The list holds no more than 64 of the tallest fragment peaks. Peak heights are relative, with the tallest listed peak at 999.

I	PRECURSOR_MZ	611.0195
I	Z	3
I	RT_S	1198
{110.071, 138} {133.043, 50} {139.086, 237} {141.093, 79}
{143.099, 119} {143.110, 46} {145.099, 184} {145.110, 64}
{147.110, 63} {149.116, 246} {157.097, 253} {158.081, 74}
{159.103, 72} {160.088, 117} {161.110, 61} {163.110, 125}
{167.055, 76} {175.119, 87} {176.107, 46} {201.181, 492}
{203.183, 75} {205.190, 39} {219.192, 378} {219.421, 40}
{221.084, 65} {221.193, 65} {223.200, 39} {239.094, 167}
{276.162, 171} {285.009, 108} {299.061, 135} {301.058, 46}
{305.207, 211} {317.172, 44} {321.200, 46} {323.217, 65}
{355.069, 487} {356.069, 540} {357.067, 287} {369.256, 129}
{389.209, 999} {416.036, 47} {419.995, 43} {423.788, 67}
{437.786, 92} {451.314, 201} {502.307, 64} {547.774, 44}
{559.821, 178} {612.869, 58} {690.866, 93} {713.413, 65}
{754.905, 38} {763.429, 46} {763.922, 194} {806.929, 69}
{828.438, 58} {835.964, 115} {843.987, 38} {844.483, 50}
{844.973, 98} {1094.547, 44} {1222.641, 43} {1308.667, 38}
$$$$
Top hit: (+304.21)-K(+304.21)HEDFDK(+304.21) 0.90
Chemical formula: C61[13C]21H131N20[15N]3O23 | Matched intensity: 13% | Bonds covered: 5 of 6 | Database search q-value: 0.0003 | From protein: Spectrin alpha chain (C7M84_018870, A0A3R7LUE4) | Position in protein: 1434-1440
Peaks accounted for:
m/z 451.31: y1
m/z 713.41: y3
m/z 828.44: y4
m/z 1094.55: y6
m/z 547.77: y6^2
m/z 369.26: b1^2
m/z 437.79: b2^2
m/z 502.31: b3^2
m/z 559.82: b4^2
m/z 690.87: b6^2
m/z 110.07: H immonium

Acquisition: Species sampled: Penaeus vannamei. Sample conditions: material: hepatopancreas; treatment: white spot syndrome virus infection; time: 12 h post infection. The proteins underwent trypsin digestion. What were the spectra measured on? Q Exactive HF.